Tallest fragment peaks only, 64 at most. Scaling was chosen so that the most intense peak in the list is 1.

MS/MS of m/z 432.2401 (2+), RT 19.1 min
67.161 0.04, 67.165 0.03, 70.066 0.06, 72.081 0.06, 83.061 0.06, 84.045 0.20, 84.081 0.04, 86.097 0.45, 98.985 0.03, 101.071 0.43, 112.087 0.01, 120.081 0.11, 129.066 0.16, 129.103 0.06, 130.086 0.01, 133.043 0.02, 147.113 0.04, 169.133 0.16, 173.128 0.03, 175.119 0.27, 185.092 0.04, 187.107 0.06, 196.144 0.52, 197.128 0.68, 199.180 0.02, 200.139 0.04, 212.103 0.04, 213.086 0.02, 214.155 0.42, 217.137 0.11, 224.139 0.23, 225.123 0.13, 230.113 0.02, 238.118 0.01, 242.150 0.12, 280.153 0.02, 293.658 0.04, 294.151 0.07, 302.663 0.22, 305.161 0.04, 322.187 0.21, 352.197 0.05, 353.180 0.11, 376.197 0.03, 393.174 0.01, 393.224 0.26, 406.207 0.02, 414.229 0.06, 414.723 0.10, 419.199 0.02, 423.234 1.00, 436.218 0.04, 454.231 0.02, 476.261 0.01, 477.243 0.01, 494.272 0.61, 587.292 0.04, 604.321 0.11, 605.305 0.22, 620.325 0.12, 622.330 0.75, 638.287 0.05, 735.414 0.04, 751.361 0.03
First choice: QLQAFTR (likely, 75%)
Explained peaks: 423.234 y3; 622.330 y5; 494.272 y4; 86.097 Imm-L/I; 101.071 a1; 214.155 a2; 175.119 y1; 224.139 b2-H2O; 302.663 y5-H2O++; 605.305 y5-NH3; 84.045 Imm-Q-NH3; 225.123 b2-NH3; 242.150 b2; 120.081 Imm-F; 353.180 b3-NH3; 604.321 y5-H2O; 352.197 b3-H2O; 735.414 y6; 406.207 y3-NH3; 477.243 y4-NH3; 112.087 Imm-R-NH3; 476.261 y4-H2O

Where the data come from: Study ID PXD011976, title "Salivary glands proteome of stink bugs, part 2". Origin (species): Nezara viridula. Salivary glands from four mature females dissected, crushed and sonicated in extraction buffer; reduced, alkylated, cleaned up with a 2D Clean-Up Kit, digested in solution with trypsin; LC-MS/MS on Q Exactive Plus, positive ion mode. The sample: material: salivary glands; sex and stage: mature female; extract: soluble protein extract, trypsin digest. The digestion used trypsin. Data acquired on Q Exactive Plus.